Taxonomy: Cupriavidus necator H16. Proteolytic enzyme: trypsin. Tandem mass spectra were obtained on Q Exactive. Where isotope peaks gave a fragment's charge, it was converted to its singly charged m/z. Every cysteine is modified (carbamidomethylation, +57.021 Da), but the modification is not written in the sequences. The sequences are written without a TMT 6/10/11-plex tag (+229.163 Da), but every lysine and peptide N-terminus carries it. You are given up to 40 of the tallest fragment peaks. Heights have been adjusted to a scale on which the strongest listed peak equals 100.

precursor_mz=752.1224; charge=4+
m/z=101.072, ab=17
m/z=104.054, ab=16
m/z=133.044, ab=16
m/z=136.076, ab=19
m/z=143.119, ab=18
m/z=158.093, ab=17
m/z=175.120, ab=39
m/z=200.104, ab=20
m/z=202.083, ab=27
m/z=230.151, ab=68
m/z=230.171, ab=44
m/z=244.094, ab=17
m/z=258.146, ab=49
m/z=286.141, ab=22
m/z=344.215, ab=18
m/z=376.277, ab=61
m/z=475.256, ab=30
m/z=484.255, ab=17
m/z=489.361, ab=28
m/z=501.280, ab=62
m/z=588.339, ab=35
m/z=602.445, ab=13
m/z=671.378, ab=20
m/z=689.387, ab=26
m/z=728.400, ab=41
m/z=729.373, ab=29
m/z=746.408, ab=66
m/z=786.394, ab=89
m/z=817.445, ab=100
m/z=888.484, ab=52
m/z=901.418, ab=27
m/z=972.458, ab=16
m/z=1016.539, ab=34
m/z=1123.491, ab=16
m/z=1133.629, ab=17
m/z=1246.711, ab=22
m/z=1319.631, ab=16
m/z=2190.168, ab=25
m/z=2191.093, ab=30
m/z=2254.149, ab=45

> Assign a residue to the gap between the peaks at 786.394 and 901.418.
The residue mass of aspartate (D) is 115.027, which matches the gap of 115.024.

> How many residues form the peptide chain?
27 residues long.

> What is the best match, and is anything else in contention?
NMITGAAQMDGAILVCSAADGPMPQTR [high]

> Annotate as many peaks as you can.
175.120 y1; 501.280 y4; 729.373 y6; 786.394 y7; 901.418 y8; 972.458 y9; 344.215 b1; 475.256 b2; 588.339 b3; 689.387 b4; 746.408 b5; 817.445 b6; 888.484 b7; 1016.539 b8; 1319.631 b11; 158.093 y1-NH3; 484.255 y4-NH3; 671.378 b4-H2O; 728.400 b5-H2O; 200.104 int. AQ; 244.094 int. DGA; 101.072 immonium Q; 104.054 immonium M; 133.044 immonium C(cam); 230.171 tag ion